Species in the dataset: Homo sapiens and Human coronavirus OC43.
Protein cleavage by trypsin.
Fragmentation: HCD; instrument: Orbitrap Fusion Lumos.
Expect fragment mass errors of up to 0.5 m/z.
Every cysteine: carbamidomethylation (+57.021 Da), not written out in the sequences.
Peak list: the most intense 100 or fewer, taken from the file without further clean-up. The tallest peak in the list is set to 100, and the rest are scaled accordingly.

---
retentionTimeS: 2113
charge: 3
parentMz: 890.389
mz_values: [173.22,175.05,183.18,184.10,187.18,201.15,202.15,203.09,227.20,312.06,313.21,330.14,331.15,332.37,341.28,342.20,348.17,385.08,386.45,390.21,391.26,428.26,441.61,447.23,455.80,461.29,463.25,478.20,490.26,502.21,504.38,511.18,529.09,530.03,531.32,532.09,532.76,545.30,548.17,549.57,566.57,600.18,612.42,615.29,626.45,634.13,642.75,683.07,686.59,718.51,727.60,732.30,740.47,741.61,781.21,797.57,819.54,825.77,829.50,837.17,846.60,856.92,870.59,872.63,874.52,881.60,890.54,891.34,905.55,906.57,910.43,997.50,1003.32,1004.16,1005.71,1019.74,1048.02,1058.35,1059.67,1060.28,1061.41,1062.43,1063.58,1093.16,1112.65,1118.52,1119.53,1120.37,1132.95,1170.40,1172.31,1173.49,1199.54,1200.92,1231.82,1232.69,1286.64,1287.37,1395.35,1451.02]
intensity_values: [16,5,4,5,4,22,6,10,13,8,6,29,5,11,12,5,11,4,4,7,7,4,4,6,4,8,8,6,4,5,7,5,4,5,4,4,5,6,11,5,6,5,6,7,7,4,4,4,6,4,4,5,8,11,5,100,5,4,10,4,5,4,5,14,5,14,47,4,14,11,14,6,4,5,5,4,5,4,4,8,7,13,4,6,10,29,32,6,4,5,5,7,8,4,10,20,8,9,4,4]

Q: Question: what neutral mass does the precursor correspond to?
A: 2668.145 Da, calculated as (m/z − 1.00728) × 3.

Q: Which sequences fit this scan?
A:
1. LLYAATADDSSSSTSSDSLGGGYCGAR (99%)

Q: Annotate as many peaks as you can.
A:
ion	m/z
y8	797.57
y9	910.43
b2	227.20
y11	1112.65
y7	740.47
y4	463.25
b4	461.29
y13	1286.64
y12	1199.54
b3	390.21
y5	626.45
y10	997.50
b8	819.54